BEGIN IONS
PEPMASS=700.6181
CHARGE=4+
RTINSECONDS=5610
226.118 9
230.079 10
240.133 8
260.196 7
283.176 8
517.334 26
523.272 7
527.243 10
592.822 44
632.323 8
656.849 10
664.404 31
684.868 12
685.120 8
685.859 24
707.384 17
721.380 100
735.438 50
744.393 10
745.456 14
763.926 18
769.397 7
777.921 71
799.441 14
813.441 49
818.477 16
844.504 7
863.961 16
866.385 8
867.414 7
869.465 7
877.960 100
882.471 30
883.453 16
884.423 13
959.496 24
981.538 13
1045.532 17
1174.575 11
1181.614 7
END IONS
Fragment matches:
- 260.196: y2
- 517.334: y5
- 523.272: y9++
- 592.822: b10++
- 664.404: y6
- 685.859: b11++
- 721.380: b12++
- 735.438: y7
- 777.921: b13++
- 813.441: b14++
- 818.477: y8-CH4SO
- 877.960: b15++
- 882.471: y8
- 959.496: b16++
- 981.538: y9-CH4SO
- 1045.532: y9
- 1174.575: y10
- 1181.614: y11-CH4SO
Rank 1: RELVTNRTVDWALAEYM[Oxidation]AFGSLLK
Confidence in the match: strong
Not ruled out: none in contention
Molecular formula: C126H199N33O37S
Theoretical neutral mass: 2798.4425 Da
Explained intensity: 73%
Bonds covered: 11 of 23
Protein: 2-oxoglutarate dehydrogenase complex component E1 (Ogdh, Q60597)
Taxon: Mus musculus
Residues the ladder does not order: R1-D10, G20-L22, L23-K24

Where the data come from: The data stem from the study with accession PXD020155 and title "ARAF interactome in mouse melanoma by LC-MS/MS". The sample was sourced from Mus musculus. Sample details: strain: NRAS-mutated mouse melanoma cells; material: cultured melanoma cells; medium: HAM F-12 with 10% fetal bovine serum; extract: anti-ARAF immunoprecipitation, on-bead tryptic digest. The peptides result from digestion with trypsin. Measured on Q Exactive HF-X (HCD).